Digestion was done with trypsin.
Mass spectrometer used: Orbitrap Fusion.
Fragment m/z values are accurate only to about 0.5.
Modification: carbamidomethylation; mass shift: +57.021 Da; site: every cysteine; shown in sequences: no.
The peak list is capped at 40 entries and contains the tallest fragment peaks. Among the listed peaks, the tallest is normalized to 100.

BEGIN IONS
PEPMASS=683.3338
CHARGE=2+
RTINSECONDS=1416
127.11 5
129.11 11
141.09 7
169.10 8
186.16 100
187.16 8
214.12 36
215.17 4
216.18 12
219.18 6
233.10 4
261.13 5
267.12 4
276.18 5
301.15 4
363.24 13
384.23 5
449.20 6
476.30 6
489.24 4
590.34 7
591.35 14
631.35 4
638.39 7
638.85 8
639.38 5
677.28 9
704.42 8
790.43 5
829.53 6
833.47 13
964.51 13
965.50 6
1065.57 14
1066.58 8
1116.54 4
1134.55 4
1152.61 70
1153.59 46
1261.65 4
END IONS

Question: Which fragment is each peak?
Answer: 276.18 y(2) | 363.24 y(3) | 476.30 y(4) | 591.35 y(5) | 704.42 y(6) | 833.47 y(7) | 964.51 y(8) | 1065.57 y(9) | 1152.61 y(10) | 214.12 b(2) | 301.15 b(3) | 1134.55 y(10)-H2O | 384.23 b(4)-H2O | 186.16 a(2) | 965.50 y(8)+i | 1066.58 y(9)+i | 1153.59 y(10)+i

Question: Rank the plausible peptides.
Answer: NVSTMEIDISKE [confident, 99%]

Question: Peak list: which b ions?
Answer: b2 and b3.

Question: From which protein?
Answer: DNA-binding protein (Nmar_0644, A9A3B1), residues 66 to 77.